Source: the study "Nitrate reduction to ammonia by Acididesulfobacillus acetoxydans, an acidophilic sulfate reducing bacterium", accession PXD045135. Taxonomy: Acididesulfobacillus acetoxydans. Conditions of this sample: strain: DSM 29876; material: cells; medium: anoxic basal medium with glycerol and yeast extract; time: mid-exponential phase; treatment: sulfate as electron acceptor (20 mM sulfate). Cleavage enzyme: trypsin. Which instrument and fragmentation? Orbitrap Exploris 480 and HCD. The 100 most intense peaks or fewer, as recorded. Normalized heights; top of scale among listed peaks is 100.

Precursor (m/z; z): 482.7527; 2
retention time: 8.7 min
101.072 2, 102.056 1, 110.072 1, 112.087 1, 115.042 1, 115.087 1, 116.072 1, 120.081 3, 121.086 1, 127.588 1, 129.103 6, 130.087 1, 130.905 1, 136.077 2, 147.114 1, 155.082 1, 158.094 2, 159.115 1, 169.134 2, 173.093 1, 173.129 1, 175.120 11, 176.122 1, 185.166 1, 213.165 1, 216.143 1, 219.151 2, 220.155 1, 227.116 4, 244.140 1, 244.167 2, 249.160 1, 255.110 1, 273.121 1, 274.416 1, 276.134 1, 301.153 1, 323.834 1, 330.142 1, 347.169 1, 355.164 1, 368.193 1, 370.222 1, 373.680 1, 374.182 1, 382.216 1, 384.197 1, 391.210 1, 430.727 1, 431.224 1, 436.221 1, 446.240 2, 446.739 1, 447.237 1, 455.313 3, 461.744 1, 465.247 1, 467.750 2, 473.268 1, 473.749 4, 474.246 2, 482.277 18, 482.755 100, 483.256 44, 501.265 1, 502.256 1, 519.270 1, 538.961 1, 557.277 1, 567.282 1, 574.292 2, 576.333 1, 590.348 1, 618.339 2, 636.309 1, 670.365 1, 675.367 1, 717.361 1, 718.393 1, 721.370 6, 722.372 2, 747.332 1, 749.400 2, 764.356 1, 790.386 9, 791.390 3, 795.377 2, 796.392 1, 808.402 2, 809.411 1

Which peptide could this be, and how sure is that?
SRFQVGDR - 99%

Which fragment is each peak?
101.072 imm Q, 112.087 imm R-NH3, 120.081 imm F, 121.086 imm F iso1, 158.094 y1-NH3, 175.120 y1, 176.122 y1 iso1, 216.143 a2, 227.116 b2-NH3, 244.140 b2, 273.121 y2-NH3, 276.134 FQ internal, 330.142 y3-NH3, 347.169 y3, 374.182 b3-NH3, 391.210 b3, 430.727 y7-NH3++, 446.240 y4, 473.749 parent-H2O++, 474.246 parent-H2O++ iso1, 482.755 parent++, 483.256 parent++ iso1, 501.265 b4-H2O, 519.270 b4, 557.277 y5-NH3, 574.292 y5, 590.348 a5, 618.339 b5, 675.367 b6, 721.370 y6, 722.372 y6 iso1, 790.386 b7, 791.390 b7 iso1

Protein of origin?
Uncharacterized protein (DEACI_1899, A0A8S0Y2V4), residues 18 to 25.